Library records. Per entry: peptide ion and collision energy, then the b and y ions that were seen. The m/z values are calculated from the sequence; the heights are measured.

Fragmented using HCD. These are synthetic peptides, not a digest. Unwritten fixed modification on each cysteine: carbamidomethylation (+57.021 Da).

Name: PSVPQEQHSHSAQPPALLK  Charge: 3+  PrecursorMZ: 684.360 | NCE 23
147.1128 / 2 "y1";
185.0921 / 9 "b2";
260.1969 / 2 "y2";
284.1605 / 22 "b3";
531.3087 / 1 "y10++";
564.2651 / 3 "b10++";
574.8248 / 2 "y11++";
607.7811 / 3 "b11++";
638.3144 / 1 "b6";
638.4236 / 8 "y6";
643.2996 / 2 "b12++";
707.3289 / 7 "b13++";
766.4822 / 1 "y7";
771.9048 / 2 "y14++";
835.9341 / 1 "y15++";
837.5193 / 2 "y8";
839.9003 / 2 "b16++";
884.4604 / 100 "y16++";
896.4423 / 4 "b17++";
903.4319 / 1 "b8";
924.5513 / 3 "y9";
933.9947 / 5 "y17++";
952.9843 / 3 "b18++";
977.5107 / 7 "y18++";
990.4639 / 1 "b9"

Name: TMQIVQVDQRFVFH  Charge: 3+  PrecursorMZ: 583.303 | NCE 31
156.0768 / 100 "y1";
233.0954 / 11 "b2";
303.1452 / 14 "y2";
361.1540 / 11 "b3";
417.2245 / 12 "y6++";
474.7379 / 3 "y7++";
524.2722 / 4 "y8++";
588.3015 / 14 "y9++";
637.8356 / 24 "y10++";
694.3777 / 23 "y11++";
758.4070 / 17 "y12++";
796.9163 / 9 "b13++";
833.4417 / 7 "y6";
948.4686 / 6 "y7";
1047.5370 / 6 "y8";
1175.5956 / 4 "y9";
1274.6641 / 5 "y10"

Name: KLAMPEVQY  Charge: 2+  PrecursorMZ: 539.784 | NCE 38
182.0812 / 84 "y1";
242.1863 / 4 "b2";
310.1397 / 11 "y2";
313.2234 / 12 "b3";
335.6833 / 2 "b6++";
409.2082 / 2 "y3";
444.2639 / 69 "b4";
541.3167 / 8 "b5";
635.3035 / 6 "y5";
670.3593 / 100 "b6";
769.4277 / 33 "b7";
897.4863 / 6 "b8"

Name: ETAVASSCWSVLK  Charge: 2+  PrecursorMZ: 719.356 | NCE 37
147.1128 / 46 "y1";
231.0975 / 37 "b2";
260.1969 / 45 "y2";
302.1347 / 64 "b3";
359.2653 / 21 "y3";
401.2031 / 7 "b4";
446.2973 / 46 "y4";
632.3766 / 20 "y5";
792.4073 / 17 "y6";
879.4393 / 26 "y7";
966.4713 / 78 "y8";
1037.5084 / 100 "y9";
1136.5769 / 28 "y10";
1207.6140 / 15 "y11"

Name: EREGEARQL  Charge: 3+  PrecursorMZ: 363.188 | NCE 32
132.1019 / 17 "y1";
260.1605 / 3 "y2";
286.1510 / 25 "b2";
414.7016 / 59 "b7++";
415.1936 / 32 "b3";
416.2616 / 38 "y3";
472.2150 / 41 "b4";
478.7309 / 15 "b8++";
479.7569 / 6 "y8++";
487.2987 / 100 "y4";
601.2576 / 25 "b5";
616.3413 / 8 "y5";
672.2947 / 8 "b6";
673.3628 / 3 "y6"

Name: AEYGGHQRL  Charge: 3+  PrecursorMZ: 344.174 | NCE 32
132.1019 / 2 "y1";
201.0870 / 12 "b2";
277.1639 / 49 "y4++";
288.2030 / 14 "y2";
305.6746 / 24 "y5++";
334.1854 / 50 "y6++";
415.7170 / 13 "y7++";
416.2616 / 58 "y3";
553.3205 / 21 "y4";
610.3420 / 27 "y5";
667.3634 / 100 "y6";
830.4268 / 3 "y7"

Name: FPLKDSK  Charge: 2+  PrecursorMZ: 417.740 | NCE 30
147.1128 / 9 "y1";
234.1448 / 79 "y2";
245.1284 / 14 "b2";
295.6790 / 2 "y5++";
344.2054 / 100 "y6++";
349.1718 / 15 "y3";
358.2125 / 4 "b3";
477.2667 / 21 "y4";
486.3075 / 4 "b4";
590.3508 / 45 "y5";
601.3344 / 25 "b5";
687.4036 / 56 "y6"

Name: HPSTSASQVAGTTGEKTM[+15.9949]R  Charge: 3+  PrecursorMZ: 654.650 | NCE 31
175.1190 / 15 "y1";
235.1190 / 100 "b2";
369.1842 / 9 "y6++";
398.6828 / 22 "b8++";
419.7080 / 18 "y7++";
448.2170 / 11 "b9++";
470.2318 / 10 "y8++";
498.7426 / 22 "y9++";
510.2307 / 10 "b5";
534.2611 / 33 "y10++";
551.2970 / 19 "y4";
581.2678 / 13 "b6";
737.3610 / 36 "y6";
796.3584 / 67 "b8";
820.8973 / 21 "b17++";
820.8990 / 21 "y16++";
838.4088 / 24 "y7";
864.4150 / 45 "y17++";
895.4268 / 23 "b9";
912.9415 / 41 "y18++";
966.4639 / 10 "b10";
996.4778 / 58 "y9";
1023.4854 / 12 "b11";
1067.5150 / 55 "y10"

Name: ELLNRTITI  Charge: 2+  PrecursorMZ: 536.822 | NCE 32
132.1019 / 32 "y1";
233.1496 / 84 "y2";
243.1339 / 22 "b2";
356.2180 / 2 "b3";
364.2085 / 1 "b6++";
420.7505 / 1 "b7++";
603.3824 / 10 "y5";
626.3621 / 5 "b5";
717.4254 / 63 "y6";
727.4097 / 22 "b6";
830.5094 / 100 "y7";
840.4938 / 40 "b7";
941.5414 / 11 "b8";
943.5935 / 3 "y8"